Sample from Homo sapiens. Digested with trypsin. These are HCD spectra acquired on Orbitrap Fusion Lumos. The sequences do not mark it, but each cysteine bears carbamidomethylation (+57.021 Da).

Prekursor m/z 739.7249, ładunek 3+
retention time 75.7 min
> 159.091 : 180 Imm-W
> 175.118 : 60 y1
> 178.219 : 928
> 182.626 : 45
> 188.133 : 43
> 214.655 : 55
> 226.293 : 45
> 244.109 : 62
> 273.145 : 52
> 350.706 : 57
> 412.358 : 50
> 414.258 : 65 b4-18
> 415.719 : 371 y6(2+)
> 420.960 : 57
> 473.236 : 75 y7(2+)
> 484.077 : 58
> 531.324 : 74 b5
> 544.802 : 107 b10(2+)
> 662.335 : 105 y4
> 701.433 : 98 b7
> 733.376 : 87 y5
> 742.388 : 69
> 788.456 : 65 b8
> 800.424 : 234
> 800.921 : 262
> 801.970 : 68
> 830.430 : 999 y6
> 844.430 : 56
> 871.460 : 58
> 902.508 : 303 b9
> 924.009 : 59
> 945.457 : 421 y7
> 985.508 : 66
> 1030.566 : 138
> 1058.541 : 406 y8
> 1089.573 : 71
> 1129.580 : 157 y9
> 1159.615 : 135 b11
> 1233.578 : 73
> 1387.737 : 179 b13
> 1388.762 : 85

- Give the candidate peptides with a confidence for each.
  KVGFVGISNWALDPAK[+114.0429]MNR
Confidence in the match: 99%

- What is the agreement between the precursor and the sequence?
  The error is +0.2 ppm relative to the theoretical m/z of 739.7248.